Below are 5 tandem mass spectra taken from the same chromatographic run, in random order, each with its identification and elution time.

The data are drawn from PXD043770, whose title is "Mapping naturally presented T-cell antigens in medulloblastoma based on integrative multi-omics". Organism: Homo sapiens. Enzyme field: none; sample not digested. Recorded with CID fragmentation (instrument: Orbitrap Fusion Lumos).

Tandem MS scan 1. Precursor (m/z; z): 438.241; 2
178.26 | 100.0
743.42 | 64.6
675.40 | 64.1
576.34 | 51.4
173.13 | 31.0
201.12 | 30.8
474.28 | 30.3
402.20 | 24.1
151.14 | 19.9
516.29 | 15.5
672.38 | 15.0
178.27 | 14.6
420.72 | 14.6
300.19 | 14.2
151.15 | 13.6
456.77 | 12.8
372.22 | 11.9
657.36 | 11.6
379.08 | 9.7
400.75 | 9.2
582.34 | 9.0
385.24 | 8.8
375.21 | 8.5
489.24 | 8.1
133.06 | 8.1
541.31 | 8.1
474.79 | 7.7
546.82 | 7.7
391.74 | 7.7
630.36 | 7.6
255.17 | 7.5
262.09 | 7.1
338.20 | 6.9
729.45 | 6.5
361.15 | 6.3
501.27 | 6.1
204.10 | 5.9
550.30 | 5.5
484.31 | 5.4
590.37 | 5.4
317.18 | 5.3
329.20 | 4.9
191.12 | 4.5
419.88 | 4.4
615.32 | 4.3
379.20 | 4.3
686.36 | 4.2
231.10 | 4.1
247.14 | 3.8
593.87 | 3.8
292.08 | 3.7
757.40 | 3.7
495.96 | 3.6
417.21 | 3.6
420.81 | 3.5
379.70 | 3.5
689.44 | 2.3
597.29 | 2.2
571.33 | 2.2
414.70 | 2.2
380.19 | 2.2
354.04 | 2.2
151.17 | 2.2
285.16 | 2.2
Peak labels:
133.06	y(1)
204.10	y(2)
402.20	y(4)
501.27	y(5)
657.36	y(6)
375.21	b(3)
474.28	b(4)
571.33	b(5)
672.38	b(6)
743.42	b(7)
372.22	b(7)(2+)
191.12	a(2)
Call: AFRVPTAN
Estimated probability: 0.99
tR = 33.4 min

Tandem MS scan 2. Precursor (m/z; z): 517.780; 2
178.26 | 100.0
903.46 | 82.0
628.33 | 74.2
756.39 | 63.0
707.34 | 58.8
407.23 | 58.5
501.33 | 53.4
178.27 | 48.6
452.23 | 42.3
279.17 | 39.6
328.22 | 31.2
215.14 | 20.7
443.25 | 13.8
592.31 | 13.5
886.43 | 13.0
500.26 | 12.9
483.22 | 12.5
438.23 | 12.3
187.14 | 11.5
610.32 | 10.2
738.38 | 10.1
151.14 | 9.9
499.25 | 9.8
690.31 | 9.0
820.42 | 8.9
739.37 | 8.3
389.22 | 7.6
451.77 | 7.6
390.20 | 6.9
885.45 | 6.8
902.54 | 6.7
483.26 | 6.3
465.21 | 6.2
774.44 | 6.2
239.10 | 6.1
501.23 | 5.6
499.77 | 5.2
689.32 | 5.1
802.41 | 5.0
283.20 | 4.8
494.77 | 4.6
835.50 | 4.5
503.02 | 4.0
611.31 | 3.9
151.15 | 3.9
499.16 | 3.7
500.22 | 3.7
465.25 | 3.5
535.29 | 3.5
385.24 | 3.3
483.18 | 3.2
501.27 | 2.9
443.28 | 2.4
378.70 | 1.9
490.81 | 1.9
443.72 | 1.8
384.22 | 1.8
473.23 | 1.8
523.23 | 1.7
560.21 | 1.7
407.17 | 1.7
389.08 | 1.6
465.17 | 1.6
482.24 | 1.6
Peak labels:
279.17	y(2)
407.23	y(3)
535.29	y(4)
592.31	y(5)
707.34	y(6)
820.42	y(7)
215.14	b(2)
328.22	b(3)
443.25	b(4)
628.33	b(6)
756.39	b(7)
903.46	b(8)
389.22	y(3)-18
390.20	y(3)-17
689.32	y(6)-18
690.31	y(6)-17
802.41	y(7)-18
610.32	b(6)-18
738.38	b(7)-18
739.37	b(7)-17
885.45	b(8)-18
886.43	b(8)-17
187.14	a(2)
Call: TLIDGQQFL
Estimated probability: 0.99
tR = 70.7 min

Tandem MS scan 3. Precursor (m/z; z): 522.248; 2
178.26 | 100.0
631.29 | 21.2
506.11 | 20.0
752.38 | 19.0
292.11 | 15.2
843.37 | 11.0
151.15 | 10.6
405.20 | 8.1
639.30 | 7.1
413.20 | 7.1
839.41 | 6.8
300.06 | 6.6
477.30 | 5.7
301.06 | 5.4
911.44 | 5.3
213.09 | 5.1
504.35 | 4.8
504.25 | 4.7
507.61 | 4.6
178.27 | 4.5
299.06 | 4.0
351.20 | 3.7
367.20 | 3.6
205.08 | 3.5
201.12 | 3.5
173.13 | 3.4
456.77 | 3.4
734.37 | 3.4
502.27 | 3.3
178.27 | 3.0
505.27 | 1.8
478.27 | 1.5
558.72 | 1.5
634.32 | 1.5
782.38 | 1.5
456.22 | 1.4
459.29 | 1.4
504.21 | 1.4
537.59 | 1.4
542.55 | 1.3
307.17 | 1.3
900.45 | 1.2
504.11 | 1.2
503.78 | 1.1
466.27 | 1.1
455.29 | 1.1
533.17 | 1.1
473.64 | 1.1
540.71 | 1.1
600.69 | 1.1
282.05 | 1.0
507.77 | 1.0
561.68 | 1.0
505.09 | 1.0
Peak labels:
205.08	y(2)
292.11	y(3)
405.20	y(4)
631.29	y(6)
843.37	y(8)
201.12	b(2)
413.20	b(4)
639.30	b(6)
752.38	b(7)
839.41	b(8)
734.37	b(7)-18
173.13	a(2)
Call: SIPDPELSGE
Estimated probability: 0.99
tR = 47.9 min

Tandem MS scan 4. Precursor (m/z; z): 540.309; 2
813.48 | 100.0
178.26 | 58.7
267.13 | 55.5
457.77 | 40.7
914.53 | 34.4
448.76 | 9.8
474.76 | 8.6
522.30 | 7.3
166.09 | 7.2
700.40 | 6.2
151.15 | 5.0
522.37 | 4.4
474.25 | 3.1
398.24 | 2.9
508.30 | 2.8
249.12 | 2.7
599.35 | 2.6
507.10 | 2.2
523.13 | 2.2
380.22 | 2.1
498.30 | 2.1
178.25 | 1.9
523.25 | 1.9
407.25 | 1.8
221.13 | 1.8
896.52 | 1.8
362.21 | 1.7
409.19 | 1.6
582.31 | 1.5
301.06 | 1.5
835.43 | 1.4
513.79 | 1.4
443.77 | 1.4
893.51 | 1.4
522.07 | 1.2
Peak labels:
166.09	y(1)
267.13	y(2)
380.22	y(3)
582.31	y(5)
498.30	b(4)
599.35	b(5)
700.40	b(6)
813.48	b(7)
407.25	b(7)(2+)
914.53	b(8)
457.77	b(8)(2+)
249.12	y(2)-18
362.21	y(3)-18
398.24	b(7)-18(2+)
896.52	b(8)-18
448.76	b(8)-18(2+)
Call: RLLDTTITF
Estimated probability: 0.99
tR = 64.1 min

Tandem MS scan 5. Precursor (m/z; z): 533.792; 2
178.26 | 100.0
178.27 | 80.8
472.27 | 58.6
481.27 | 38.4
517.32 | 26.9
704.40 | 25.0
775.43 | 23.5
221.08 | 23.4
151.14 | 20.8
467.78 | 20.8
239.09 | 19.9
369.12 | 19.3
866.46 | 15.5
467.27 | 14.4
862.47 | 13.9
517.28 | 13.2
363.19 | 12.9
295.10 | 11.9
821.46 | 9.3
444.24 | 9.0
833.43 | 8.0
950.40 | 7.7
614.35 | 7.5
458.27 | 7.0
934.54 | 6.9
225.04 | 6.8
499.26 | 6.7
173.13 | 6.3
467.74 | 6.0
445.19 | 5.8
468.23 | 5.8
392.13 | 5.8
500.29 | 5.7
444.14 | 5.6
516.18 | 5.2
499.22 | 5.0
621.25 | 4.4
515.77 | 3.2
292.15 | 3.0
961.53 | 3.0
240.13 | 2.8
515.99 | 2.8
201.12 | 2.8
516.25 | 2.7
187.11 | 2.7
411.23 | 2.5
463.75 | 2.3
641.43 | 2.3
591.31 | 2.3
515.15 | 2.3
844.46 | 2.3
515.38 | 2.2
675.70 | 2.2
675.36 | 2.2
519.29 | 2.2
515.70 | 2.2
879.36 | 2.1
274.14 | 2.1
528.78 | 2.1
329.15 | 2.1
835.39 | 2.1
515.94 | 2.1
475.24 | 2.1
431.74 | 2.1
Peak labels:
292.15	y(3)
363.19	y(4)
866.46	y(8)
201.12	b(2)
444.24	b(4)
591.31	b(5)
704.40	b(6)
775.43	b(7)
862.47	b(8)
431.74	b(8)(2+)
961.53	b(9)
481.27	b(9)(2+)
187.11	y(2)-18
274.14	y(3)-18
844.46	b(8)-18
472.27	b(9)-18(2+)
173.13	a(2)
Call: SLDKFLASVS
Estimated probability: 0.99
tR = 58.6 min